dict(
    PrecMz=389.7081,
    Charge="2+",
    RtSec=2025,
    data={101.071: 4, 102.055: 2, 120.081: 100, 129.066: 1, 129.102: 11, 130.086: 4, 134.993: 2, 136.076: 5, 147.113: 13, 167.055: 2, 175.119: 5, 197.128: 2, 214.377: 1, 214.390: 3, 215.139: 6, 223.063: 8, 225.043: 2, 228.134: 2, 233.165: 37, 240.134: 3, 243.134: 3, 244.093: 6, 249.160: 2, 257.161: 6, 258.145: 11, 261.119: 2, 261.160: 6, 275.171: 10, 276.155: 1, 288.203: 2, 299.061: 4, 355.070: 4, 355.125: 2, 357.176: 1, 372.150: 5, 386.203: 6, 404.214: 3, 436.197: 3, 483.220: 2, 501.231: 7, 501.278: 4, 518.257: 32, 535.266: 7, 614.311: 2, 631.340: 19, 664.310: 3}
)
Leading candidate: FIAANDK [45%]; or FIDAANK [15%]; or something else [40%]
Precursor neutral mass: 777.402 Da
Fragment ions for the leading candidate: [(120.08, "imm F"), (129.10, "y1-H2O"), (130.09, "y1-NH3"), (147.11, "y1"), (233.17, "a2"), (261.16, "b2"), (372.15, "internal AAND"), (501.23, "y5-NH3"), (518.26, "y5"), (614.31, "y6-NH3"), (631.34, "y6")]

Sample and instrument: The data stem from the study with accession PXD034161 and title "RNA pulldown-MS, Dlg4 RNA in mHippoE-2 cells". The sample comes from Mus musculus. Recorded for this sample: strain: mHippoE-2; material: hippocampal cell line lysate; extract: RNA pulldown, streptavidin-agarose, biotin elution. Cleaved with trypsin. The peptides were measured on Q Exactive HF.